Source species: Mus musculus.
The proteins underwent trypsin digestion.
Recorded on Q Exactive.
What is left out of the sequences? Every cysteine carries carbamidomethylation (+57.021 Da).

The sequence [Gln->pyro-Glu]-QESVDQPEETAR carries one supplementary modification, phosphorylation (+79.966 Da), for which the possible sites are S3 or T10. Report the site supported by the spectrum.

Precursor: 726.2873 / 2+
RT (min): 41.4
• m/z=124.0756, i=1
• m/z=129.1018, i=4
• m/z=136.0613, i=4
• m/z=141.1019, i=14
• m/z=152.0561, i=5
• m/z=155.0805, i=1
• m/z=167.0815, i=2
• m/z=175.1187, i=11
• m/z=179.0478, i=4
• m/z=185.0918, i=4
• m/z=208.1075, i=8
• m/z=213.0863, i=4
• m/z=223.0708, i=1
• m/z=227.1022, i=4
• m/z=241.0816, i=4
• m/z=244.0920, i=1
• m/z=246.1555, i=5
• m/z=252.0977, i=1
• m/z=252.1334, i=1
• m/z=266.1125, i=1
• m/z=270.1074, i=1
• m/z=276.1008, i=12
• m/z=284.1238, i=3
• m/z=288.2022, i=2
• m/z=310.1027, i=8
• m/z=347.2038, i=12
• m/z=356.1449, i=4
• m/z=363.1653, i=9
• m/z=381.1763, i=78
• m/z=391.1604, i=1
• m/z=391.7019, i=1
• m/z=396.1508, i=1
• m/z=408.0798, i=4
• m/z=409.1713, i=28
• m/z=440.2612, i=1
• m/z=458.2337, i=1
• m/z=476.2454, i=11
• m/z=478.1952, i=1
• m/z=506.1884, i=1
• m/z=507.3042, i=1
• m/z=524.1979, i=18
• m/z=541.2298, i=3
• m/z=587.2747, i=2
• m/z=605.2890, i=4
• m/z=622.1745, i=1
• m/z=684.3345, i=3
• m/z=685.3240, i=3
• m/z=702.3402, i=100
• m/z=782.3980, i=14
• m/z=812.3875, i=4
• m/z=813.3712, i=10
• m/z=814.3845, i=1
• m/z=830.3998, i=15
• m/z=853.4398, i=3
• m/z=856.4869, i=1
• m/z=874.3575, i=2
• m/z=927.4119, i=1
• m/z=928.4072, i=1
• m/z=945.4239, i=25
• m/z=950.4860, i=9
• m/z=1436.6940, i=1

Position of the modification: S3. Written out: [Gln->pyro-Glu]-QES[Phospho]VDQPEETAR. For y(6) at 702.3402, y(7) at 830.3998 and y(8) at 945.4239, S3 gives a match and placement on T10 gives none.

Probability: 99%
Peak identities: 175.12 is y(1); 246.16 is y(2); 347.20 is y(3); 476.25 is y(4); 605.29 is y(5); 702.34 is y(6); 830.40 is y(7); 945.42 is y(8); 241.08 is b(2); 408.08 is b(3); 622.17 is b(5); 458.23 is y(4)-18; 587.27 is y(5)-18; 684.33 is y(6)-18; 812.39 is y(7)-18; 813.37 is y(7)-17; 927.41 is y(8)-18; 928.41 is y(8)-17; 223.07 is b(2)-18; 310.10 is b(3)-98; 409.17 is b(4)-98; 524.20 is b(5)-98; 213.09 is a(2); 227.10 is internal-PE; 244.09 is internal-DQ; 356.14 is internal-PEE